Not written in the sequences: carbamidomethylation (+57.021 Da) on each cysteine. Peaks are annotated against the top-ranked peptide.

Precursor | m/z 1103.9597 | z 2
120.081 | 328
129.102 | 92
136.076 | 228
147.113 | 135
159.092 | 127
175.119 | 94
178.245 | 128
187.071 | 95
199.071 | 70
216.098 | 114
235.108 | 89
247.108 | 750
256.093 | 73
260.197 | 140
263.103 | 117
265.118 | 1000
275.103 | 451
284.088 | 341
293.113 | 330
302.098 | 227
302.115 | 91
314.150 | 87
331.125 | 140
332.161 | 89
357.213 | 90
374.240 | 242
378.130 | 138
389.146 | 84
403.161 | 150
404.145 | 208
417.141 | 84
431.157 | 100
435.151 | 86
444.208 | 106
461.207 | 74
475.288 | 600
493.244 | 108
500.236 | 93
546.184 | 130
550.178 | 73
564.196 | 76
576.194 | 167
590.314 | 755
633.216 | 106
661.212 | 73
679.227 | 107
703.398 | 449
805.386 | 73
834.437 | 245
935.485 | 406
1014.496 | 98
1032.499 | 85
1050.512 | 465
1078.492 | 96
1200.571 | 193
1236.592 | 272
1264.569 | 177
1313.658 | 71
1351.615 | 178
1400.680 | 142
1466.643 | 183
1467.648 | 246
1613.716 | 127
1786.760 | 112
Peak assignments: 120.081 immonium F, 129.102 y1-H2O+, 136.076 immonium Y, 147.113 y1+, 159.092 immonium W, 187.071 int(EG), 216.098 int(TN), 235.108 int(DF-CO), 260.197 y2+, 263.103 int(DF), 265.118 a2+, 275.103 b2-H2O+, 284.088 int(EGD-H2O), 293.113 b2+, 302.098 int(EGD), 302.115 int(DW), 331.125 int(DTN), 357.213 y3-NH3+, 374.240 y3+, 378.130 int(DFD), 403.161 int(WDT), 404.145 b3-H2O+, 417.141 int(DDW), 435.151 int(GDFD), 444.208 int(IDTN), 461.207 int(DTMI), 475.288 y4+, 576.194 b5-H2O+, 590.314 y5+, 703.398 y6+, 834.437 y7+, 935.485 y8+, 1032.499 y9-H2O+, 1050.512 y9+, 1236.592 y10+, 1351.615 y11+, 1466.643 y12+, 1467.648 y12+ M+1, 1613.716 y13+
Best candidate: EYEGDFDDWDTMIDTNIK, probability 0.99
PTMs: none; Molecular formula: C96H135N21O37S; Bonds covered: 14 of 17; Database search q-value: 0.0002; Measured neutral mass: 2205.905 Da; Residues the ladder does not order: E1-Y2, E3-D5

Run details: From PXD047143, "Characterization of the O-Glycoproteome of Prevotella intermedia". The sample was taken from Prevotella intermedia ATCC 25611 = DSM 20706. Sample details: strain: ATCC 25611. Enzyme used for proteolysis: trypsin. Fragment spectra were generated by HCD and measured on Orbitrap Fusion Lumos.